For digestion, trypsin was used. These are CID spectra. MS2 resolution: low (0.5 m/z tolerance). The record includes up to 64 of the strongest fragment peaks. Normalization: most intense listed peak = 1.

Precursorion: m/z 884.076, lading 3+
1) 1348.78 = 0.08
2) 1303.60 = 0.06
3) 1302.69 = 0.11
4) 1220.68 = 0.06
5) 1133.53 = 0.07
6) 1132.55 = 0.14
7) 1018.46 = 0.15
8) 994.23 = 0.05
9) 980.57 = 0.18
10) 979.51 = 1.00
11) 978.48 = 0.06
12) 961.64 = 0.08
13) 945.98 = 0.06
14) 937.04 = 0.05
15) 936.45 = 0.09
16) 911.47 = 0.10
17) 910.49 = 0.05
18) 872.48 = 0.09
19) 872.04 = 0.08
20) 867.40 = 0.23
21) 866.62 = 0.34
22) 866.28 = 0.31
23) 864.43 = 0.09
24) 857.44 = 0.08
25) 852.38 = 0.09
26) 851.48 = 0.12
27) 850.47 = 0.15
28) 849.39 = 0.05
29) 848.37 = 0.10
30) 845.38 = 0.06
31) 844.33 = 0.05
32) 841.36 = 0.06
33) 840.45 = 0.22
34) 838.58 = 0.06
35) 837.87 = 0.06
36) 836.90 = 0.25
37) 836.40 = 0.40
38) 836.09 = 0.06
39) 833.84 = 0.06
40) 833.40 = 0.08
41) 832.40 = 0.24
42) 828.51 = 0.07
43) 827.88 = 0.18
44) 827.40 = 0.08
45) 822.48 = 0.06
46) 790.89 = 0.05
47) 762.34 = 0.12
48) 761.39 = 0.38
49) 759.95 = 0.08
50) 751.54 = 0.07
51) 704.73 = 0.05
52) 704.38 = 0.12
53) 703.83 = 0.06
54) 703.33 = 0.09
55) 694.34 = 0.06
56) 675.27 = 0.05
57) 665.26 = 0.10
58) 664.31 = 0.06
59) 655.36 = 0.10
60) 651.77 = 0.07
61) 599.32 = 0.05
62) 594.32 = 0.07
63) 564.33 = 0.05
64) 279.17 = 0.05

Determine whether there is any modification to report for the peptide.
Yes, report a TMTpro tag on the N-terminus.

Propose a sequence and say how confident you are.
[TMTpro]-SGGGTGEEPGSQGLNGEAGPEDSTR (99%)

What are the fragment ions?
  704.38 y6+
  761.39 y7+
  832.40 y8+
  1018.46 y10+
  1132.55 y11+
  1302.69 y13+
  651.77 y13++
  836.40 y17++
  994.23 y20++
  664.31 b5+
  850.47 b7+
  979.51 b8+
  1220.68 b11+
  1348.78 b12+
  845.38 b16++
  827.40 y17-H2O++
  694.34 b13-H2O++
  936.45 b18-H2O++
  822.48 a7+
  703.33 b13++ or b6-H2O+
  762.34 y7+ isotope
  833.40 y8+ isotope
  980.57 b8+ isotope
  1303.60 y13+ isotope

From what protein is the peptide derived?
Protein phosphatase 1G (PPM1G, O15355), residues 173 to 197.

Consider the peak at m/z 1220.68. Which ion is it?
It is b11+ at m/z 1220.68: the first 11 residues (SGGGTGEEPGS), charge 1+.

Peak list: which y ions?
y6, y7, y8, y10, y11, y13, y17 and y20.